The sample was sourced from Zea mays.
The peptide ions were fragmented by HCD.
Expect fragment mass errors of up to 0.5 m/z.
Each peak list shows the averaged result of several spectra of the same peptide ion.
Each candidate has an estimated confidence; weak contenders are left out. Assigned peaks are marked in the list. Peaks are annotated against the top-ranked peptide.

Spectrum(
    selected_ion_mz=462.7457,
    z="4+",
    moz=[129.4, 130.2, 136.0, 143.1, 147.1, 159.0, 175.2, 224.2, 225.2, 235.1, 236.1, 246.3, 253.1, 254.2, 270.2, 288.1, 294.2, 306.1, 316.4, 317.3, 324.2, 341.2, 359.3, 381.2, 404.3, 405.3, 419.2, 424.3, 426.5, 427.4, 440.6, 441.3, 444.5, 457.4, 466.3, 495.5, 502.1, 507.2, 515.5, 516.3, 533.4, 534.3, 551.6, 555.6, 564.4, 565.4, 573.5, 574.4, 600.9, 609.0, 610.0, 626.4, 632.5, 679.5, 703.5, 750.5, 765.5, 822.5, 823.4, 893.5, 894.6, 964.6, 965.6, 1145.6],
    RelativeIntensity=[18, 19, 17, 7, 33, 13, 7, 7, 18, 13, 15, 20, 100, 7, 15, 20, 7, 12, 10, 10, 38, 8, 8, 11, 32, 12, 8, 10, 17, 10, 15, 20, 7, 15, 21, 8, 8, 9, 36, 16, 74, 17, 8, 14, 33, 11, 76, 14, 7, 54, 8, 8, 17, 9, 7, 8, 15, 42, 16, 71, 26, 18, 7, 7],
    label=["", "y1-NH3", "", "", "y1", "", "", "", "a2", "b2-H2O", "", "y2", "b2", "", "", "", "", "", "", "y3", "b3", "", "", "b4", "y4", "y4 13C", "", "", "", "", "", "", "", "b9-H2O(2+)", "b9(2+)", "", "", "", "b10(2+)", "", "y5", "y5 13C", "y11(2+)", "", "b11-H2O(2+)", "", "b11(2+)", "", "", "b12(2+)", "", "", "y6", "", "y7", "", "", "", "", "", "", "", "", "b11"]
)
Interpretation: DHAGPLRPSVDAVESAVK
Probability correct: 99%
Chemical formula: C79H130N24O27
Share of listed intensity explained: 54%
Cleavages seen: 13 of 17
Order not shown by the fragments: D1-H2, P5-R7, P8-S9